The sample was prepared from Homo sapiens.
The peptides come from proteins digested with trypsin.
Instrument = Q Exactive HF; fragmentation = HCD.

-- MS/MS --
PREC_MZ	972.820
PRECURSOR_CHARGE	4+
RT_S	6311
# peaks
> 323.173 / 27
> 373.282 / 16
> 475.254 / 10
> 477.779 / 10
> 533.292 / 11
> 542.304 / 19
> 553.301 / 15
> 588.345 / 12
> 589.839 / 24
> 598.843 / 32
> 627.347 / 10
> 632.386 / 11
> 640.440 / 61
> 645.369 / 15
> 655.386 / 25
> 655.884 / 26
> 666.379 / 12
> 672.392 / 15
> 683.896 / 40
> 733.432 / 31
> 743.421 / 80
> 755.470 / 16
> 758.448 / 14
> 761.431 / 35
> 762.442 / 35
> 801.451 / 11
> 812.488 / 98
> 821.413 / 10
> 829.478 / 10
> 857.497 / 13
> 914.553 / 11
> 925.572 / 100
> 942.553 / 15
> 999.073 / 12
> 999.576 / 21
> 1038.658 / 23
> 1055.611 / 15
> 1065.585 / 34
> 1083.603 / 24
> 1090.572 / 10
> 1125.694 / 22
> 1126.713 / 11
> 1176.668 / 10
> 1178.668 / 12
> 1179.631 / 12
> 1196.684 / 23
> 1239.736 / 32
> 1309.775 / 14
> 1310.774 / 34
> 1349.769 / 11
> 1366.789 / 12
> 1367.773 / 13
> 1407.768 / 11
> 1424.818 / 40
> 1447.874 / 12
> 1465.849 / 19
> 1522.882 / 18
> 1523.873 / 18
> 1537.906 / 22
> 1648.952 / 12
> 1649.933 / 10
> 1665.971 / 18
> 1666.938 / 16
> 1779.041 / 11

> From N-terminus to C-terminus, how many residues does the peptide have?
It has 37 residues.

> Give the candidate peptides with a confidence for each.
EPPRPIAPPQLLGVGPTYLLIQLNANSIIGDGPIILK
Confidence in the match: 99%

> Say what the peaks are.
323.17 is PPQ internal; 373.28 is y3; 475.25 is PTYL internal; 533.29 is b10-18^2; 542.30 is b10^2; 588.35 is PTYLL internal; 589.84 is b11-18^2; 598.84 is b11^2; 632.39 is PPRPIA internal; 640.44 is y6; 655.39 is b12^2; 655.88 is y13^2; 672.39 is b6-18; 683.90 is b13^2; 733.43 is b14^2; 743.42 is b7-18; 755.47 is y7; 761.43 is b7; 812.49 is y8; 925.57 is y9; 999.07 is b19^2; 999.58 is b19^2+i; 1038.66 is y10; 1055.61 is b20^2; 1065.59 is b10-18; 1083.60 is b10; 1125.69 is y11; 1178.67 is b11-18; 1196.68 is b11; 1239.74 is y12; 1309.78 is b12; 1310.77 is y13; 1349.77 is b13-17; 1366.79 is b13; 1424.82 is y14; 1465.85 is b14; 1522.88 is b15; 1523.87 is b15+i; 1537.91 is y15; 1648.95 is y16-17; 1665.97 is y16; 1779.04 is y17

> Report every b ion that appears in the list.
b7, b10, b11, b12, b13, b14, b15, b19 and b20.

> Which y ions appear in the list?
y3, y6, y7, y8, y9, y10, y11, y12, y13, y14, y15, y16 and y17.